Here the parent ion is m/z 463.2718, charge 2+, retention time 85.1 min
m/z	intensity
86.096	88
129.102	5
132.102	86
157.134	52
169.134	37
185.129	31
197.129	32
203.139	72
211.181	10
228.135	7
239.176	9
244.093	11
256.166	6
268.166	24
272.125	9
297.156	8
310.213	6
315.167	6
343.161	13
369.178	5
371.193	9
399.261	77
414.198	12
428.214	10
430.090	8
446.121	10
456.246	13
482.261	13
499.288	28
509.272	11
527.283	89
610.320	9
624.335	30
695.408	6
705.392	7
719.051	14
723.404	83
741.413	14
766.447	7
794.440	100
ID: ALADGVPVAL (confidence 95%)
Formula: C42H72N10O13; Monoisotopic mass: 924.5280 Da; Precursor error: +1.1 ppm; Matched intensity: 88%; Backbone bonds with an ion: 8 of 9; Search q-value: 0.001; Order not shown by the fragments: A1-L2
Peak identities: 794.440 is b9, 527.283 is b6, 86.096 is immonium L/I, 132.102 is y1, 723.404 is b8, 399.261 is y4, 203.139 is y2, 157.134 is a2, 169.134 is internal VP-CO, 197.129 is internal VP, 185.129 is b2, 624.335 is b7, 499.288 is a6, 268.166 is internal PVA, 741.413 is y8, 343.161 is internal ADGV, 509.272 is b6-H2O, 244.093 is internal ADG, 428.214 is b5, 272.125 is internal DGV, 371.193 is b4, 705.392 is b8-H2O, 766.447 is a9, 695.408 is a8, 256.166 is b3, 369.178 is internal DGVP

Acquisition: The specimen is from Homo sapiens. The spectra come from peptides that were not subjected to protease digestion. The mass spectrometer used for acquisition was Orbitrap Fusion.